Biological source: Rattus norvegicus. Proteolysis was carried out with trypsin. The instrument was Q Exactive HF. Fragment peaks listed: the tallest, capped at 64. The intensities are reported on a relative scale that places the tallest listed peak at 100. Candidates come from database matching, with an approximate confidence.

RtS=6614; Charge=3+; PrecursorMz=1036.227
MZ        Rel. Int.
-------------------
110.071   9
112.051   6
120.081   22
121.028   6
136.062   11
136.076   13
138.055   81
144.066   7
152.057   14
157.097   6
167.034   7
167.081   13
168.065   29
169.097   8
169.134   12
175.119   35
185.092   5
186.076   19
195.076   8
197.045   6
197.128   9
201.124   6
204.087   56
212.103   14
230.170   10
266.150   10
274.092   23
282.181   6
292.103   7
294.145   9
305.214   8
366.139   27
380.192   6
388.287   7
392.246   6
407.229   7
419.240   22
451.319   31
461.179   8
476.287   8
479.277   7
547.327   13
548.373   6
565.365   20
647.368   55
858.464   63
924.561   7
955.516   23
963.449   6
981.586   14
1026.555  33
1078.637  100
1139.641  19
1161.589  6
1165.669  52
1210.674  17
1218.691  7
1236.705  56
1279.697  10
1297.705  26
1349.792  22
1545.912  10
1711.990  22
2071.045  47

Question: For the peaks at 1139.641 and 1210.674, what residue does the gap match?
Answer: Subtraction gives 71.033, which matches the residue mass of alanine (A) (71.037).

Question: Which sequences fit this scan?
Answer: (+304.21)-SSPAPNPALASPS(+79.97)PVLASPGPAQLQLVR (confidence 98%)

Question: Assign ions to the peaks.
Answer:
157.097	internal-SP-CO
167.081	internal-SP-H2O
169.097	internal-PA
169.134	internal-PV-CO
175.119	y_1
185.092	internal-SP
197.128	internal-PV
212.103	internal-PN
266.150	internal-PAP
282.181	internal-PAL
305.214	tag ion
380.192	internal-PAPN
392.246	b_1
461.179	internal-PS(+79.97)PV
479.277	b_2
647.368	b_4
858.464	b_6
924.561	y_8
955.516	b_7
981.586	y_9
1026.555	b_8
1078.637	y_10
1139.641	b_9
1165.669	y_11
1210.674	b_10
1218.691	y_12-H2O
1236.705	y_12
1279.697	b_11-H2O
1297.705	b_11
1349.792	y_13
1545.912	y_15
1711.990	y_17-H3PO4